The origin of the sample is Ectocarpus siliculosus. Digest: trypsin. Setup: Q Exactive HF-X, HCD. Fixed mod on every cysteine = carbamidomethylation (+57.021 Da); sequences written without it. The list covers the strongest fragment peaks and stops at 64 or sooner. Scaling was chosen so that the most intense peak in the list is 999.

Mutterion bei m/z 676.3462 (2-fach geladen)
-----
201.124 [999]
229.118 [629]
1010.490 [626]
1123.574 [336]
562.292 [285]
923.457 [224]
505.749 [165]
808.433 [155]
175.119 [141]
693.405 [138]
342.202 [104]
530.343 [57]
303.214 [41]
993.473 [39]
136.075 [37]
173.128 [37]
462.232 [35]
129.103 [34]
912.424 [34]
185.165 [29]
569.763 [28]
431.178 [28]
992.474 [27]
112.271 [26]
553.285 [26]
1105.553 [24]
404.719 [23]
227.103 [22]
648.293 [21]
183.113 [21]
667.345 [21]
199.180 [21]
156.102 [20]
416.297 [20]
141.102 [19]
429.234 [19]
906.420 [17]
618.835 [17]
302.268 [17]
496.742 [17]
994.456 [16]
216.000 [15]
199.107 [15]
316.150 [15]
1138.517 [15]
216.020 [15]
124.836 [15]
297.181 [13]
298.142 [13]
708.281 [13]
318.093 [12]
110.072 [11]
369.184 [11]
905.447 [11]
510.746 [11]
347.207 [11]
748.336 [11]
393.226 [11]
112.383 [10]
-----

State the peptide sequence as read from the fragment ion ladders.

The neutral mass of the precursor (m/z 676.3462, 2+) is 1350.678 Da.

y ions in order from the C-terminus, measured from water plus a proton (19.018):
y1 175.119: +156.101 = R
y2 303.214: +128.095 = K
y3 416.297: +113.083 = L/I
y4 530.343: +114.046 = N
y5 693.405: +163.062 = Y
y6 808.433: +115.028 = D
y7 923.457: +115.024 = D
y8 1010.490: +87.033 = S
y9 1123.574: +113.084 = L/I
Gap between the last y ion and the whole peptide (MH+): 228.11 = a mass that would fit D + L/I, or E + V, or M + P

The b series is read from the N-terminus and starts from a proton (1.007):
b2 229.118: +228.111 = a mass that would fit D + L/I, or E + V, or M + P
b3 342.202: +113.084 = L/I
b4 429.234: +87.032 = S

Putting the steps together: [gap 228.111]LSDDYNLKR. This is not a full sequence. Mass does not tell L from I, so L stands for either.

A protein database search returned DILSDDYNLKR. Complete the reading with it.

The gap of 228.111 is DI, calculated 228.111.
Its calculated mass is 1350.678 Da, and the precursor gives 1350.678.

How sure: near certain
Fragment annotation: 136.075 (Y immonium), 175.119 (y1), 201.124 (a2), 229.118 (b2), 298.142 (LSD-H2O internal), 303.214 (y2), 316.150 (LSD internal), 318.093 (SDD internal), 342.202 (b3), 347.207 (y5^2+), 404.719 (y6^2+), 416.297 (y3), 429.234 (b4), 431.178 (LSDD internal), 462.232 (y7^2+), 496.742 (y8-H2O^2+), 505.749 (y8^2+), 530.343 (y4), 553.285 (y9-H2O^2+), 562.292 (y9^2+), 618.835 (y10^2+), 667.345 (parent-H2O^2+), 693.405 (y5), 808.433 (y6), 905.447 (y7-H2O), 923.457 (y7), 992.474 (y8-H2O), 993.473 (y8-NH3), 1010.490 (y8), 1123.574 (y9)